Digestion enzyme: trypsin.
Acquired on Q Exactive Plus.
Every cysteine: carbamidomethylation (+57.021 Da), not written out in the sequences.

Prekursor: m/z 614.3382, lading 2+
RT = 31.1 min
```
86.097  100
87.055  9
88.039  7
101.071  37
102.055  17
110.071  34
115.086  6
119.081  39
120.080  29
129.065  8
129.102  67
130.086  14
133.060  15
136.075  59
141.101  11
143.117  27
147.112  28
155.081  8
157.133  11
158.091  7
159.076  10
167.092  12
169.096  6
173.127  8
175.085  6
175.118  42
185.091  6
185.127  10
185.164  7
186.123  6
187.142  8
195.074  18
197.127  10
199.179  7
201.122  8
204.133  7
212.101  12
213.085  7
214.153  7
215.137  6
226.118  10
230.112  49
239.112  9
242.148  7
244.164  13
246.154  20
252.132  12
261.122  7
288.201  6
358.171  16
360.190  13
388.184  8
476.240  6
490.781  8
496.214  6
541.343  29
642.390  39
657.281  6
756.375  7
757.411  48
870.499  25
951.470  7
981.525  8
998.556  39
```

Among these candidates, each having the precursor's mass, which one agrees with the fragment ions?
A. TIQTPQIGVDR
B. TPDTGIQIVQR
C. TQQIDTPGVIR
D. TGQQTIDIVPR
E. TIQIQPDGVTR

C fits best. b and y ion matches: 2 for A, 1 for B, 9 for C, 2 for D and 2 for E.

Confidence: confident, 99%
Marked peaks: 86.097 is imm(L/I) | 230.112 is b2 | 757.411 is y7 | 175.118 is y1 | 642.390 is y6 | 998.556 is y9 | 101.071 is imm(Q) | 541.343 is y5 | 870.499 is y8 | 358.171 is b3 | 212.101 is b2-18 | 490.781 is y9-18(2+) | 981.525 is y9-17 | 213.085 is b2-17 | 158.091 is y1-17 | 88.039 is imm(D) | 288.201 is y2